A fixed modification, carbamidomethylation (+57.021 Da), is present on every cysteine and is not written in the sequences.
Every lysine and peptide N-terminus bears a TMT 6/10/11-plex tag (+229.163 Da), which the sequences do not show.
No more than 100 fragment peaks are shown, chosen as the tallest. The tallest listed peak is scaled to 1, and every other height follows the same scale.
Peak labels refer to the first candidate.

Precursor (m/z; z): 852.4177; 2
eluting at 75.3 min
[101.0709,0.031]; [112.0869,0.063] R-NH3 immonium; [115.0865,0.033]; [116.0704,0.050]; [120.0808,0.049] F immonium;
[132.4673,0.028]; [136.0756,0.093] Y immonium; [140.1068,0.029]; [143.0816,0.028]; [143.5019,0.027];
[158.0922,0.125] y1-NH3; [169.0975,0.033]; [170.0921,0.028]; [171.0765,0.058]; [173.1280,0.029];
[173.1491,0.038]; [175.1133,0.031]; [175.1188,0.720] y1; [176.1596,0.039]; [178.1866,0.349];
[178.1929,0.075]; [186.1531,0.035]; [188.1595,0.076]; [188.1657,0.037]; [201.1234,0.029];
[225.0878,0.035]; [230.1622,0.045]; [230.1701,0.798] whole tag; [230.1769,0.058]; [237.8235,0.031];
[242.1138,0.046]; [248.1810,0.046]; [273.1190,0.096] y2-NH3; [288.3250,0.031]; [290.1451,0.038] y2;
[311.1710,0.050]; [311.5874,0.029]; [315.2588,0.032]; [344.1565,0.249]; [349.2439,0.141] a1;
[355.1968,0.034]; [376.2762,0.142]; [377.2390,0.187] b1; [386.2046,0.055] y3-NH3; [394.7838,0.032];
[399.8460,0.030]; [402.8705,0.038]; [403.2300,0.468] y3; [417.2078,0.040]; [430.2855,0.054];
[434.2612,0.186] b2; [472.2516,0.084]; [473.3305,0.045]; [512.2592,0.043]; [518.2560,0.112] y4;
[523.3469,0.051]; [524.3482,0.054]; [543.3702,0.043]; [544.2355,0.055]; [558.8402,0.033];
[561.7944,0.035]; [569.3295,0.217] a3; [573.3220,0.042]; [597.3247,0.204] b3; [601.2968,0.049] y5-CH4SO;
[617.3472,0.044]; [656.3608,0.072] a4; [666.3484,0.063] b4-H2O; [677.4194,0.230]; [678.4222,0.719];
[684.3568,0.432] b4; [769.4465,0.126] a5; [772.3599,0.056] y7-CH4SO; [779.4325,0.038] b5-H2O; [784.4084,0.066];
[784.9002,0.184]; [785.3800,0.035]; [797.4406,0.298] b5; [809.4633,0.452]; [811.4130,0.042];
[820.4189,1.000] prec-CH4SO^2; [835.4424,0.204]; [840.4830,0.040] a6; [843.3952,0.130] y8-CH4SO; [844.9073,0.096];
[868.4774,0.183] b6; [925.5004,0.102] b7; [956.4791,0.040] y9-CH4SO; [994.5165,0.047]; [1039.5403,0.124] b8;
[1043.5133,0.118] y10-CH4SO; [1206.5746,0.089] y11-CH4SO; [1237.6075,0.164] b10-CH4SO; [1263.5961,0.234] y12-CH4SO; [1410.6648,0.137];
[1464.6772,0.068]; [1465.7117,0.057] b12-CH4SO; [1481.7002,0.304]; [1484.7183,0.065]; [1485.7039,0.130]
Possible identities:
#1 FGYSIAGNM[Oxidation]DLDR	99%
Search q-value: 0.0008
Source protein: Integrin alpha-6 (ITGA6, P23229)
Position in protein: 471-483
Peptide ends: one end was not made by the enzyme

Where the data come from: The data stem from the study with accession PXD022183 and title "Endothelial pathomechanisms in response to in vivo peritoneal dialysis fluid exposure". The sample was sourced from Homo sapiens. Micro-dissected arteriolar rings lysed in urea/thiourea/CHAPS buffer, FASP tryptic digestion, TMT 10-plex labelling, pooled, high-pH reverse-phase offline fractionation, low-pH nano-LC-MS/MS with data-dependent top-15 HCD on Orbitrap. Cleavage enzyme: trypsin. Fragmentation by HCD; spectra measured on Q Exactive.